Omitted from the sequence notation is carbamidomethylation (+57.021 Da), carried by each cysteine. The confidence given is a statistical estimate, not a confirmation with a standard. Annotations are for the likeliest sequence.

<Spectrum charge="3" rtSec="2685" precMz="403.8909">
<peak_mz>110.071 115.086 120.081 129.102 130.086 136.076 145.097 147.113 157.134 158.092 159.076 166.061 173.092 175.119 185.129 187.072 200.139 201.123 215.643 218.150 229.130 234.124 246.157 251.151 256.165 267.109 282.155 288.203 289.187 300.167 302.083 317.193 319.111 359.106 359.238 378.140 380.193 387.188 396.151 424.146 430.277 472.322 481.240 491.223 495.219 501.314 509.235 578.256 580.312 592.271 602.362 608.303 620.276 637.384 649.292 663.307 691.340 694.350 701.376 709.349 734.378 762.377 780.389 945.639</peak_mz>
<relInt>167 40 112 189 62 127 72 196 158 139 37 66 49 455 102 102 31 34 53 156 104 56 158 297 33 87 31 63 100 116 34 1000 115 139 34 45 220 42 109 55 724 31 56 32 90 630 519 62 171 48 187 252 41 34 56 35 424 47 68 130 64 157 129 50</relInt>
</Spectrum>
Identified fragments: imm(H) at 110.071, internal TA-CO at 145.097, internal AI-CO at 157.134, y1-NH3 at 158.092, internal TA at 173.092, y1 at 175.119, internal AI at 185.129, internal VT at 201.123, y4++ at 215.643, y2-NH3 at 229.130, y2 at 246.157, b2 at 251.151, internal AIA at 256.165, internal HE at 267.109, y3-NH3 at 300.167, y3 at 317.193, internal HEE-H2O at 378.140, b3 at 380.193, internal HEE at 396.151, y4 at 430.277, a4 at 481.240, b4-H2O at 491.223, internal HEEV at 495.219, y5 at 501.314, b4 at 509.235, a5 at 580.312, y6 at 602.362, b5 at 608.303, b6-H2O at 691.340, b6 at 709.349, b7-H2O at 762.377, b7 at 780.389
Best candidate: IHEEVTAIAAR (very high)
PTMs: none
Calculated mass: 1208.6513 Da
Precursor error: -0.4 ppm
Share of listed intensity explained: 75%
Bonds covered: 9 of 10
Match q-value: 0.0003

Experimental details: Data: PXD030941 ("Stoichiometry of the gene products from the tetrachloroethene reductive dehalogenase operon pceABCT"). The digestion used trypsin. Spectrometer: Orbitrap Exploris 480.